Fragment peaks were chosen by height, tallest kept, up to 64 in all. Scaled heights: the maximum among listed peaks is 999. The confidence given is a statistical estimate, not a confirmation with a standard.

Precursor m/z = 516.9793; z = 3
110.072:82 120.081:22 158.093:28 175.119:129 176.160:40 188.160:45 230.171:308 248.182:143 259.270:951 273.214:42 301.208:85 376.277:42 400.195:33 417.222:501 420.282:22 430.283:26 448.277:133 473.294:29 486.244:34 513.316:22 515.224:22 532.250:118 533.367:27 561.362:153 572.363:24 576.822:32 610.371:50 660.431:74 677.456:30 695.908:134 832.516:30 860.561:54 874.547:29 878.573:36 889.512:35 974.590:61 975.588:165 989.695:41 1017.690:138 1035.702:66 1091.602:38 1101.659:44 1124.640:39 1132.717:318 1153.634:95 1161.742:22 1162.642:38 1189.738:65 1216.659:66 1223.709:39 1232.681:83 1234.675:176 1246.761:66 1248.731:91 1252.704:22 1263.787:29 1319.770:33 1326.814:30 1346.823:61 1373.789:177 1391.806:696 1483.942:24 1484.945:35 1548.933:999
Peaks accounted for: 175.119 is y1 +R; 417.222 is y4 +GGQ; 532.250 is y5 +N(deam); 889.512 is y6 +K(tmt); 1101.659 is y8 +IV; 1248.731 is y9 +F; 301.208 is b1 +(tmt)-A; 448.277 is b2 +F; 561.362 is b3 +I; 660.431 is b4 +V; 1017.690 is b5 +K(tmt); 1132.717 is b6 +N(deam); 1189.738 is b7 +G; 1246.761 is b8 +G; 158.093 is y1-NH3; 400.195 is y4-NH3; 515.224 is y5-NH3; 273.214 is a1; 420.282 is a2; 533.367 is a3; 989.695 is a5; 1161.742 is a7; 1548.933 is prec; 572.363 is int. VK(tmt)N(deam); 120.081 is Imm-F; 230.171 is tag ion
Rank 1: (tmt)-AFIVK(tmt)N(deam)GGQR
Certainty: confident, 99%
Modified residues: a TMT 6/10/11-plex tag on the N-terminus, a TMT 6/10/11-plex tag on K5 and deamidation on N6; Elemental formula: C64[13C]8H119N17[15N]2O18; Share of listed intensity explained: 48%; Protein match: Putative acyl--CoA ligase YdaB (ydaB, P96575); Order not fixed by the main ion series: none

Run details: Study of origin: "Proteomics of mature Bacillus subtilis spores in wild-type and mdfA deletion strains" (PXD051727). The sample comes from Bacillus subtilis PY79. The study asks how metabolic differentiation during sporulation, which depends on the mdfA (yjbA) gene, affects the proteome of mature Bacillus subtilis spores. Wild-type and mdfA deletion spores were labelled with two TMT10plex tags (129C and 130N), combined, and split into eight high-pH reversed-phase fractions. Recorded for this sample: strain: PY79; material: mature spores; extract: high pH reversed-phase peptide fraction; fraction: 7. Protease for the digest: trypsin. Acquired on Orbitrap Fusion.